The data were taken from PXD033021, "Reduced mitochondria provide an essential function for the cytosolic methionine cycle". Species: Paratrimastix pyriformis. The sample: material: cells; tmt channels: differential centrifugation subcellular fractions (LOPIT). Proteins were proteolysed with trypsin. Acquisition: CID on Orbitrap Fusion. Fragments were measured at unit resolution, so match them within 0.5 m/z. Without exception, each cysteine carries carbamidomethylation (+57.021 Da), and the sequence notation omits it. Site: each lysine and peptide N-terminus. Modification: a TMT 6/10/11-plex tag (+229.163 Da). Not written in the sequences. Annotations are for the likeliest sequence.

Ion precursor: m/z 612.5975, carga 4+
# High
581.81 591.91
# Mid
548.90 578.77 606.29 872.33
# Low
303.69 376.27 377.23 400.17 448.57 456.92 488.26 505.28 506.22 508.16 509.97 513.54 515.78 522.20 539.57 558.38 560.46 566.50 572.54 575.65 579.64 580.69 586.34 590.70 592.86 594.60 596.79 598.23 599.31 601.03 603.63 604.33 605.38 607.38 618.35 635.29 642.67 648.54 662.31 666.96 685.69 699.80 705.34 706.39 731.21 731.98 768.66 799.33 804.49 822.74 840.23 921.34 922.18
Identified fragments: {"376.27": "y1 +K", "505.28": "y2 +E", "606.29": "y3 +T", "705.34": "y4 +V", "804.49": "y5 +V", "558.38": "y8^2 +PDV", "768.66": "y12^2", "400.17": "b5^2", "456.92": "b6^2 +I", "666.96": "b10^2", "872.33": "b14^2", "581.81": "b14^3", "488.26": "y2-NH3", "548.90": "b8^2 or b13^3", "377.23": "y1 13C", "506.22": "y2 13C", "607.38": "y3 13C", "706.39": "y4 13C"}
Peptide candidates:
#1 AM(ox)VDHILAVHPDVVVTEK (0.99)
Mods: oxidation on M2; Precursor mass error: -2.1 ppm; Bonds covered: 8 of 17; Protein match: T-complex protein 1 subunit gamma (PAPYR_254, A0ABQ8UV95); Residues: 288-305; Measured neutral mass: 2446.361 Da; Stretches of unproven order: A1-H5, L7-H10, P11-V13